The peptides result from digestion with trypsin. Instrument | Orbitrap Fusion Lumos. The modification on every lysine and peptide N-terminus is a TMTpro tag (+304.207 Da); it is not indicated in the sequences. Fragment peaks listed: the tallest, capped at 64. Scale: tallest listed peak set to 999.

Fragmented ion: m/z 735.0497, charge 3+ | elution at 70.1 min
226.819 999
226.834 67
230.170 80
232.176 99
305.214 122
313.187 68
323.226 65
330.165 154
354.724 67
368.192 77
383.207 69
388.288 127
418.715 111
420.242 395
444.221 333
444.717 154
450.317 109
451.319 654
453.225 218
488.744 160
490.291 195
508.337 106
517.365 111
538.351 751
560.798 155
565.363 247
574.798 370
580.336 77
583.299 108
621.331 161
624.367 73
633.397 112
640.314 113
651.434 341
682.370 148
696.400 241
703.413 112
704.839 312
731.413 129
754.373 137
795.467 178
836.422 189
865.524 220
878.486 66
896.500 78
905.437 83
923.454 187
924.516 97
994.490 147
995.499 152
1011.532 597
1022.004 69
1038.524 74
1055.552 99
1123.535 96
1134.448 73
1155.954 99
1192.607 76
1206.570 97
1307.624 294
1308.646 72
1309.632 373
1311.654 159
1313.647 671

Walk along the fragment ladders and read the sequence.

With a charge of 3+, the precursor at m/z 735.0497 amounts to 2202.127 Da as a neutral molecule.

We read the y series from the C-terminus, starting from water plus a proton (19.018):
y1 451.319: +432.301 = K(+304.21)
y2 565.363: +114.044 = N
y3 696.400: +131.037 = M
y4 795.467: +99.067 = V
y5 924.516: +129.049 = E
y6 1055.552: +131.036 = M
y7 1192.607: +137.055 = H
y8 1307.624: +115.017 = D
Step from the last y ion to MH+: 895.51 = an open gap

b ladder as read from the N-terminus, with a proton (1.007) as the base:
b1 420.242: +419.235 = tentatively D, after taking off the terminal +304.21
b2 583.299: +163.057 = Y
b3 682.370: +99.071 = V
b5 896.500: +214.130 = a gap (could be L/I + T, in either order)
b6 1011.532: +115.032 = D

Reading, N- to C-terminus: [419.235 Da]YV[214.130 Da]DHMEVMNK (unresolved stretches are given as masses).

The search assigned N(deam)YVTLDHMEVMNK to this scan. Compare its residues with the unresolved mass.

(tmtpro)-N(deam) accounts for the 419.235 gap (calc. 419.234).
TL accounts for the 214.130 gap (calc. 214.132).
Calculated mass 2202.131 Da; observed 2202.127 Da.

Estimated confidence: 99%
Fragment matches: whole tag at 305.214; internal TLD at 330.165; b1 at 420.242; y1 at 451.319; y2 at 565.363; b7 2+ at 574.798; b2 at 583.299; b8 2+ at 640.314; b3 at 682.370; y3 at 696.400; b9 2+ at 704.839; b10 2+ at 754.373; y4 at 795.467; b5-H2O at 878.486; b5 at 896.500; y5 at 924.516; b6-NH3 at 994.490; b6-NH3 iso1 at 995.499; b6 at 1011.532; y6-NH3 at 1038.524; y6 at 1055.552; y7 at 1192.607; y8 at 1307.624